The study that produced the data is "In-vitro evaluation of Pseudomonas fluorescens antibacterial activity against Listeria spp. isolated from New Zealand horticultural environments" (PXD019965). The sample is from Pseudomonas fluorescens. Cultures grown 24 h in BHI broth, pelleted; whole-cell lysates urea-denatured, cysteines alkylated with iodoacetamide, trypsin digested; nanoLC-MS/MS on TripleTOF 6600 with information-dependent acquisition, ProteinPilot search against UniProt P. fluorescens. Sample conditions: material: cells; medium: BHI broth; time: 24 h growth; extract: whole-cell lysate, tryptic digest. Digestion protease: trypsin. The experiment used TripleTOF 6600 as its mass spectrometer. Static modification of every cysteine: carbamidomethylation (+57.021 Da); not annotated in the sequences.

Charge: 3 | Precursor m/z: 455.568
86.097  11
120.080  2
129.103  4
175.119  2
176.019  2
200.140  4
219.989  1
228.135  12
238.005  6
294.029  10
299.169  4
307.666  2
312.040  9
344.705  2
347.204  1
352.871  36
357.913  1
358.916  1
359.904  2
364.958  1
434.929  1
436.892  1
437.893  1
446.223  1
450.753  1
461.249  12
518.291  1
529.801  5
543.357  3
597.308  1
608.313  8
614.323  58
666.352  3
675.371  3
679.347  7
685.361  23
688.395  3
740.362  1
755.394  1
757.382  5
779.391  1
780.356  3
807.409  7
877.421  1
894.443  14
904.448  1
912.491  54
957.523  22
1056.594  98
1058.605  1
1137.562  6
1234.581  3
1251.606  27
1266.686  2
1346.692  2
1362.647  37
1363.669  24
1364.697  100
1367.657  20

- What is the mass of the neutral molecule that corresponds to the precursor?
  1363.682 Da, which is the difference m/z − 1.00728 multiplied by 3.

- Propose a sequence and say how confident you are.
  INDKSQAFNTAR
Confidence: almost certain, 99%

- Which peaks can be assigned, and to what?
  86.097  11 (imm L/I)
120.080  2 (imm F)
129.103  4 (?)
175.119  2 (y1)
176.019  2 (?)
200.140  4 (a2)
219.989  1 (?)
228.135  12 (b2)
238.005  6 (?)
294.029  10 (?)
299.169  4 (?)
307.666  2 (?)
312.040  9 (?)
344.705  2 (?)
347.204  1 (y3)
352.871  36 (?)
357.913  1 (?)
358.916  1 (?)
359.904  2 (?)
364.958  1 (?)
434.929  1 (?)
436.892  1 (?)
437.893  1 (?)
446.223  1 (?)
450.753  1 (?)
461.249  12 (y4)
518.291  1 (?)
529.801  5 (?)
543.357  3 (?)
597.308  1 (?)
608.313  8 (y5)
614.323  58 (?)
666.352  3 (?)
675.371  3 (?)
679.347  7 (y6)
685.361  23 (?)
688.395  3 (?)
740.362  1 (b7-NH3)
755.394  1 (?)
757.382  5 (b7)
779.391  1 (?)
780.356  3 (?)
807.409  7 (y7)
877.421  1 (y8-NH3)
894.443  14 (y8)
904.448  1 (b8)
912.491  54 (?)
957.523  22 (?)
1056.594  98 (?)
1058.605  1 (?)
1137.562  6 (y10)
1234.581  3 (y11-NH3)
1251.606  27 (y11)
1266.686  2 (?)
1346.692  2 (?)
1362.647  37 (?)
1363.669  24 (?)
1364.697  100 (precursor)
1367.657  20 (?)

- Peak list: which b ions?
  b2, b7 and b8.